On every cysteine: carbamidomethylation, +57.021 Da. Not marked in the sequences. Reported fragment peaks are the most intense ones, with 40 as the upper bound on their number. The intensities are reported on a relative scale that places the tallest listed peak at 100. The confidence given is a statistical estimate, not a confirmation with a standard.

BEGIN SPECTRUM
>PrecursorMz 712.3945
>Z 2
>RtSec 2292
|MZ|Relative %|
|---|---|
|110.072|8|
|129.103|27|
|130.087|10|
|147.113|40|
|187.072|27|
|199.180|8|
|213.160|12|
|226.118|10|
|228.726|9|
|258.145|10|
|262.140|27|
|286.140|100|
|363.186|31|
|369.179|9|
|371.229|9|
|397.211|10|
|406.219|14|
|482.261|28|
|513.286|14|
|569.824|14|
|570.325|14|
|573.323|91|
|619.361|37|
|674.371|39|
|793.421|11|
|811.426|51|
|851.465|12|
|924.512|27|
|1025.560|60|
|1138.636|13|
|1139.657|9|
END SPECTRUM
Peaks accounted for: 147.113 y1 +K | 262.140 y2 +D | 363.186 y3 +T | 573.323 y5 +PL | 674.371 y6 +T | 811.426 y7 +H | 406.219 y7^2 | 924.512 y8 +L | 1025.560 y9 +T | 513.286 y9^2 | 1138.636 y10 +I | 569.824 y10^2 | 619.361 y11^2 +V | 187.072 b2 +AD | 286.140 b3 +V | 851.465 b8 | 129.103 y1-H2O | 130.087 y1-NH3 | 793.421 y7-H2O | 397.211 y7-H2O^2 | 482.261 b5-H2O | 258.145 a3 | 213.160 internal VI | 110.072 immonium H | 570.325 y10^2 iso1
Shortlist:
1. ADVITLHTPLTDK - confident
Formula: C63H106N16O21
Theoretical neutral mass: 1422.7718 Da
Error: +1.8 ppm
Matched intensity: 93%
Bonds covered: 10 of 12
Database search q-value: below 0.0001
Protein: D-3-phosphoglycerate dehydrogenase (CCNA_03322, A0A0H3CCT7)
Location: 197-209
Neutral mass: 1422.774 Da
Residues the ladder does not order: A1-D2, P9-L10

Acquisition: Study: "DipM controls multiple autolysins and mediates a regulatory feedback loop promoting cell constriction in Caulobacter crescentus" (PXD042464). The biological source of the sample is Caulobacter vibrioides. Recorded for this sample: strain: NA1000 derivative; material: cells; extract: anti-FLAG co-immunoprecipitation after formaldehyde crosslinking. Protease used: trypsin. Instrument: Q Exactive Plus (fragmentation by HCD).